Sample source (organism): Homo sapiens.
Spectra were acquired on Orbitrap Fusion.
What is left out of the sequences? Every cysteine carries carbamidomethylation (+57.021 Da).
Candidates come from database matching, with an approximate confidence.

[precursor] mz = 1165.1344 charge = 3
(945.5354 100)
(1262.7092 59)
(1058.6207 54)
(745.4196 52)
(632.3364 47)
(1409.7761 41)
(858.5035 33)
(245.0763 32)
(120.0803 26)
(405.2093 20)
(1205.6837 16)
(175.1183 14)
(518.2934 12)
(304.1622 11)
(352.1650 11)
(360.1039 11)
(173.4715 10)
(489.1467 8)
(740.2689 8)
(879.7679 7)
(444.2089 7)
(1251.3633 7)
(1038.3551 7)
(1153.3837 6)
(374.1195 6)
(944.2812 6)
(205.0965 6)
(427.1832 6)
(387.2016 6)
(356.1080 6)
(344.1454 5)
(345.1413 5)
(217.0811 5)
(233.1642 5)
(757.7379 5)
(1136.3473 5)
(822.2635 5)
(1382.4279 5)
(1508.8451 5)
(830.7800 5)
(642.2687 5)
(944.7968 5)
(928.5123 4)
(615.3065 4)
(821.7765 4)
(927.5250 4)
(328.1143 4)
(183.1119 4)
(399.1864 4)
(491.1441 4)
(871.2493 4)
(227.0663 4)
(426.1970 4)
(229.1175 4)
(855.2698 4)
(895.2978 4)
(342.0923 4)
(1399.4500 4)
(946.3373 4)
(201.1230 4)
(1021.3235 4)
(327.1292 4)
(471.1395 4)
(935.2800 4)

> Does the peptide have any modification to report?
Yes (phosphorylation on S5 and phosphorylation on S8).

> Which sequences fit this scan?
- QTDVS[Phospho]EDS[Phospho]NDDMDEDEVFGFISLLNLTER - 99%

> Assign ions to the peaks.
imm(F)	120.0803
y(1)	175.1183
int. IS-H2O	183.1119
int. IS	201.1230
int. FG	205.0965
int. TD	217.0811
int. ED-H2O	227.0663
int. EV	229.1175
int. ED	245.0763
y(2)	304.1622
b(3)-H2O	327.1292
b(3)-NH3	328.1143
int. DED-H2O	342.0923
int. DEV	344.1454
b(3)	345.1413
int. FGF	352.1650
int. EDE-H2O	356.1080
int. DED	360.1039
int. EDE	374.1195
y(3)-H2O	387.2016
y(3)	405.2093
b(4)-H2O	426.1970
b(4)-NH3	427.1832
b(4)	444.2089
int. DEDE	489.1467
int. DMDE	491.1441
y(4)	518.2934
y(5)-NH3	615.3065
y(5)	632.3364
b(6)-H3PO4	642.2687
y(6)	745.4196
b(7)	855.2698
y(7)	858.5035
y(8)-H2O	927.5250
y(8)-NH3	928.5123
y(8)	945.5354
y(9)	1058.6207
y(10)	1205.6837
y(11)	1262.7092
y(12)	1409.7761
y(13)	1508.8451

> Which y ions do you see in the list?
y1, y2, y3, y4, y5, y6, y7, y8, y9, y10, y11, y12 and y13.

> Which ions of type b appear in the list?
b3, b4 and b7.